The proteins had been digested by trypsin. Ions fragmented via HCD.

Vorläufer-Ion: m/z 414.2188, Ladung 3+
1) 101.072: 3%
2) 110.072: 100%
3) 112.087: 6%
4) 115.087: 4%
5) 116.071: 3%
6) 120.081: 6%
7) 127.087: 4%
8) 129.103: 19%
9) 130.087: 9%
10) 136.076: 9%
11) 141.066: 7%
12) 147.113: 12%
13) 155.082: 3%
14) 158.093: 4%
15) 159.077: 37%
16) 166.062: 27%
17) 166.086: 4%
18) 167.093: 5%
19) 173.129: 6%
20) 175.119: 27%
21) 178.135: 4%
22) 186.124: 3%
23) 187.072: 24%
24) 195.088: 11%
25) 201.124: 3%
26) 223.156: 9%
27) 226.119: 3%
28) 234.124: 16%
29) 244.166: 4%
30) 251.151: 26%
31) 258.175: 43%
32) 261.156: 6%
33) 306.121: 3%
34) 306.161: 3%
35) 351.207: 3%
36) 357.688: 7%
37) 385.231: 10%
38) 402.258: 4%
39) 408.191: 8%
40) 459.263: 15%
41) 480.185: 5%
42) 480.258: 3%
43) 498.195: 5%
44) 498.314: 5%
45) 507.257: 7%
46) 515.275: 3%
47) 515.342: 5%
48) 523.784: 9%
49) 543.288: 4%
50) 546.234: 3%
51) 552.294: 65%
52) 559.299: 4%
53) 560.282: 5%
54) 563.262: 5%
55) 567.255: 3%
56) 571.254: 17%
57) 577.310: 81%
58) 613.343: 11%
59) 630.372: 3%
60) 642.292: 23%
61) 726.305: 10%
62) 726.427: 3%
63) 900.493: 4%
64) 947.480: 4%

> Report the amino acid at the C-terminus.
Arginine (R)

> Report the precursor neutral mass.
Take the m/z, subtract 1.00728, multiply what remains by 3, and you get 1239.635 Da.

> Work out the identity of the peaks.
175.119  y(1)
402.258  y(3)
515.342  y(4)
258.175  y(4)²⁺
630.372  y(5)
459.263  y(8)²⁺
523.784  y(9)²⁺
552.294  y(10)²⁺
195.088  b(2)
498.195  b(5)
726.305  b(7)
158.093  y(1)-NH3
385.231  y(3)-NH3
498.314  y(4)-NH3
613.343  y(5)-NH3
726.427  y(6)-NH3
900.493  y(8)-NH3
515.275  y(9)-NH3²⁺
543.288  y(10)-H2O²⁺
306.121  b(3)-H2O
480.185  b(5)-H2O
167.093  a(2)
159.077  internal-GE-CO
173.129  internal-SL-CO
187.072  internal-GE
201.124  internal-SL
110.072  H immonium
112.087  R-NH3 immonium

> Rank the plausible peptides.
HGESSLDIARR
Confidence: 99%

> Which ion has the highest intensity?
The signal at m/z 110.072 corresponds to H immonium, namely the immonium ion of histidine.

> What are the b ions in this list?
b2, b5 and b7.

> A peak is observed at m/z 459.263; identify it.
The signal at m/z 459.263 corresponds to y(8)²⁺, namely the last 8 residues (SSLDIARR), charge 2+.

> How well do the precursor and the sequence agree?
The calculated m/z comes out at 414.2179, for an error of +2.1 ppm.